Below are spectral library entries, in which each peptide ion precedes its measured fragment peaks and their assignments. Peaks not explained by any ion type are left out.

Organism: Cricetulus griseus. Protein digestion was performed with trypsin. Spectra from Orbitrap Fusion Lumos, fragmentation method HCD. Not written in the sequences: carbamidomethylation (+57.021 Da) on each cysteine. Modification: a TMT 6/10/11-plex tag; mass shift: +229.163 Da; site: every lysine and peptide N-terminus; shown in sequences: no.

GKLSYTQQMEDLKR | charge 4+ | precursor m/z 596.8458
    175.12 (Intensität 0.47) "y1"
    230.17 (Intensität 1.00) "tag ion"
    323.23 (Intensität 0.87) "y3(2+)"
    379.27 (Intensität 0.09) "b3(2+)"
    380.75 (Intensität 0.22) "y4(2+)"
    422.79 (Intensität 0.26) "b4(2+)"
    504.32 (Intensität 0.33) "b5(2+)"
    515.35 (Intensität 0.13) "y2-17"
    545.84 (Intensität 0.11) "b6-18(2+)"
    554.84 (Intensität 0.34) "b6(2+)"
    618.87 (Intensität 0.37) "b7(2+)"
    628.44 (Intensität 0.10) "y3-17"
    682.90 (Intensität 0.40) "b8(2+)"
    689.37 (Intensität 0.13) "y9(2+)"
    870.46 (Intensität 0.21) "b11(2+)"
    872.50 (Intensität 0.09) "y5-17"
P(correct): 99%

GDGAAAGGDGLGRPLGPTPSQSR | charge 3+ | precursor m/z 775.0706
    175.12 (Intensität 0.24) "y1"
    230.17 (Intensität 0.30) "tag ion"
    384.24 (Intensität 0.09) "int GLGR"
    402.22 (Intensität 0.41) "b2"
    459.24 (Intensität 0.12) "b3"
    502.28 (Intensität 0.12) "a4"
    530.28 (Intensität 0.27) "b4"
    557.27 (Intensität 0.14) "y5-17"
    573.32 (Intensität 0.09) "a5"
    574.30 (Intensität 0.19) "y5"
    601.31 (Intensität 0.43) "b5"
    642.83 (Intensität 0.24) "b13(2+)"
    672.35 (Intensität 0.26) "b6"
    711.89 (Intensität 1.00) "y14(2+)"
    729.37 (Intensität 0.13) "b7"
    760.40 (Intensität 0.09) "y15-18(2+)"
    769.40 (Intensität 0.13) "y15(2+)"
    772.40 (Intensität 0.19) "y7"
    786.39 (Intensität 0.08) "b8"
    829.42 (Intensität 0.37) "y8"
    875.46 (Intensität 0.14) "b18(2+)"
    901.42 (Intensität 0.63) "b9"
    942.50 (Intensität 0.10) "y9"
    958.44 (Intensität 0.29) "b10"
    961.50 (Intensität 0.33) "y21(2+)"
    1022.53 (Intensität 0.09) "y10-17"
    1039.55 (Intensität 0.97) "y10"
    1235.65 (Intensität 0.15) "y12-17"
P(correct): 99%

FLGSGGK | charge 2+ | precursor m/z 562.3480
    230.17 (Intensität 1.00) "tag ion"
    349.24 (Intensität 0.22) "a1"
    376.28 (Intensität 0.19) "y1"
    377.24 (Intensität 0.52) "b1"
    490.32 (Intensität 0.09) "b2"
    547.34 (Intensität 0.27) "b3"
    553.34 (Intensität 0.04) "parent-18(2+)"
    553.84 (Intensität 0.04) "parent-17(2+)"
    577.36 (Intensität 0.15) "y4"
    634.38 (Intensität 0.07) "b4"
    720.43 (Intensität 0.04) "a6"
    747.46 (Intensität 0.36) "y6"
    748.42 (Intensität 0.10) "b6"
P(correct): 90%

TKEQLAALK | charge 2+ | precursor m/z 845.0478
    230.17 (Intensität 1.00) "tag ion"
    331.22 (Intensität 0.08) "b1"
    376.28 (Intensität 0.53) "y1"
    489.36 (Intensität 0.25) "y2"
    529.84 (Intensität 0.11) "b5(2+)"
    560.40 (Intensität 0.26) "y3"
    565.35 (Intensität 0.13) "b6(2+)"
    600.87 (Intensität 0.17) "b7(2+)"
    631.43 (Intensität 0.26) "y4"
    660.48 (Intensität 0.09) "a2"
    679.94 (Intensität 0.13) "y8(2+)"
    688.48 (Intensität 0.18) "b2"
    744.52 (Intensität 0.17) "y5"
    789.52 (Intensität 0.12) "a3"
    817.52 (Intensität 0.34) "b3"
    836.04 (Intensität 0.15) "parent-18(2+)"
    872.58 (Intensität 0.13) "y6"
    917.58 (Intensität 0.17) "a4"
    945.58 (Intensität 0.45) "b4"
    1001.62 (Intensität 0.12) "y7"
    1030.67 (Intensität 0.22) "a5"
    1058.66 (Intensität 0.45) "b5"
    1101.70 (Intensität 0.10) "a6"
    1129.70 (Intensität 0.58) "b6"
    1172.74 (Intensität 0.09) "a7"
    1200.74 (Intensität 0.54) "b7"
    1313.82 (Intensität 0.34) "b8"
    1358.88 (Intensität 0.09) "y8"
P(correct): 99%